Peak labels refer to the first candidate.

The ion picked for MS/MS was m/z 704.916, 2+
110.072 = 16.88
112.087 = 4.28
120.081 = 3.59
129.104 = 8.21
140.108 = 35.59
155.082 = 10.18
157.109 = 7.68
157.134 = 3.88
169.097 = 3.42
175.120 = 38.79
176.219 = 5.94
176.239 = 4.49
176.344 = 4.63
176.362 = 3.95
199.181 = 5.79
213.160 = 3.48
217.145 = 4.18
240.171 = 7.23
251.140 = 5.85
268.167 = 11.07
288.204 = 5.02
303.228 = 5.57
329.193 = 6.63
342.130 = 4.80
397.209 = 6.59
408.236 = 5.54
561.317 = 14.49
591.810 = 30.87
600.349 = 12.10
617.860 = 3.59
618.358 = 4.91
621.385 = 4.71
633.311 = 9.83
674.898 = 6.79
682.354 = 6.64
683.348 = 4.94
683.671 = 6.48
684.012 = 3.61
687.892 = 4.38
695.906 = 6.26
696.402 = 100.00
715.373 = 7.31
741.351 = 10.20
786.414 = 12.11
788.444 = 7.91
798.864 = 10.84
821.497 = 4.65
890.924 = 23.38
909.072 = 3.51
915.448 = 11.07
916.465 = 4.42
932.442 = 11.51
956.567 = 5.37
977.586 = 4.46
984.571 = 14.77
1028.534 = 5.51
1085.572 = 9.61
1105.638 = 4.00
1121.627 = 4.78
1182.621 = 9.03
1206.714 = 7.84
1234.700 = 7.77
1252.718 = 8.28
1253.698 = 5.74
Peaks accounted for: 175.120 [y(1) +R] | 288.204 [y(2) +L] | 621.385 [y(5) +PVH] | 821.497 [y(7) +SL] | 977.586 [y(9) +GV] | 1105.638 [y(10) +Q] | 1252.718 [y(11) +F] | 788.444 [b(7)] | 984.571 [b(9) +PV] | 1121.627 [b(10) +H] | 561.317 [b(10)++] | 1234.700 [b(11) +L] | 617.860 [b(11)++] | 157.109 [y(1)-H2O] | 408.236 [y(3)-NH3] | 618.358 [y(11)-NH3++] | 956.567 [a(9)] | 1206.714 [a(11)] | 695.906 [parent-H2O++] | 696.402 [parent-NH3++] | 110.072 [imm(H)] | 112.087 [imm(R-NH3)] | 120.081 [imm(F)]
Best candidate: RFQGVSLPVHLR
Confidence: 0.99
Modified residues: none; Elemental formula: C64H105N21O15; Share of listed intensity explained: 45%; Bonds covered: 8 of 11; Neutral mass: 1407.817 Da; Order taken from the database: G4-V5, S6-L7, P8-V9

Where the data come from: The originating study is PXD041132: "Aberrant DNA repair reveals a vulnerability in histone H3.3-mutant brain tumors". Origin (species): Homo sapiens. The sample: strain: U2OS; material: cells (histone gel bands from total extract). Peptides were produced with trypsin as the protease. Acquired on Q Exactive HF with HCD.